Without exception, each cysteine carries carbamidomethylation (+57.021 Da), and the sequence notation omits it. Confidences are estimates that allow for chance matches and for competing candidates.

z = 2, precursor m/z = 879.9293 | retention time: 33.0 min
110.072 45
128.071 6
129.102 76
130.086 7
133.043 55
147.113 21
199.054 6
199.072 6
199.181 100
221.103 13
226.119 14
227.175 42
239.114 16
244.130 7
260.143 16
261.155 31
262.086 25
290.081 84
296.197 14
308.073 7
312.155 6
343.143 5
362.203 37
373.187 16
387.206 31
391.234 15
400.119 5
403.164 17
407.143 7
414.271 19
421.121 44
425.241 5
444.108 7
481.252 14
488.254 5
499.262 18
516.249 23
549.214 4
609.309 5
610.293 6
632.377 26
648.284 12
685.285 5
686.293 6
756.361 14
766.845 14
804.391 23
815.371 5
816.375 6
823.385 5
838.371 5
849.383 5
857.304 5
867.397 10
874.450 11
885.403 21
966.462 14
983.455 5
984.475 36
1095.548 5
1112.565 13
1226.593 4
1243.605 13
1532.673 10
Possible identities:
1. LICEMKVEEQHTNK (confidence 99%)
Precursor error: +0.0 ppm | Cleavages seen: 12 of 13 | Source protein: Acyl-coenzyme A thioesterase 13 (Acot13, Q9CQR4) | Position in protein: 38-51 | Neutral mass: 1757.844 Da
Peaks accounted for: 199.181: a2+; 290.081: int. CE; 129.102: y1-H2O+; 133.043: C(cam) immonium; 110.072: H immonium; 421.121: int. CEM; 227.175: b2+; 362.203: y3+; 984.475: y8+; 261.155: y2+; 387.206: b3+; 262.086: int. CE-CO; 516.249: b4+; 147.113: y1+; 885.403: y7+; 499.262: y4+; 403.164: int. ICE; 239.114: int. HT; 260.143: int. MK; 756.361: y6+; 766.845: y12++; 481.252: y4-H2O+; 966.462: y8-H2O+; 1243.605: y10+; 221.103: int. HT-H2O; 1112.565: y9+; 874.450: b7+; 867.397: y7-H2O+; 1532.673: y12+; 244.130: y2-NH3+; 130.086: y1-NH3+; 610.293: y5-NH3+; 823.385: y13++; 1095.548: y9-NH3+; 609.309: y5-H2O+; 488.254: a4+; 1226.593: y10-NH3+; 549.214: int. CEMK

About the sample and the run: Sample: Mus musculus. The sample: fraction: SAX fraction pH 11. The sample was digested using trypsin. Tandem mass spectra were obtained by HCD.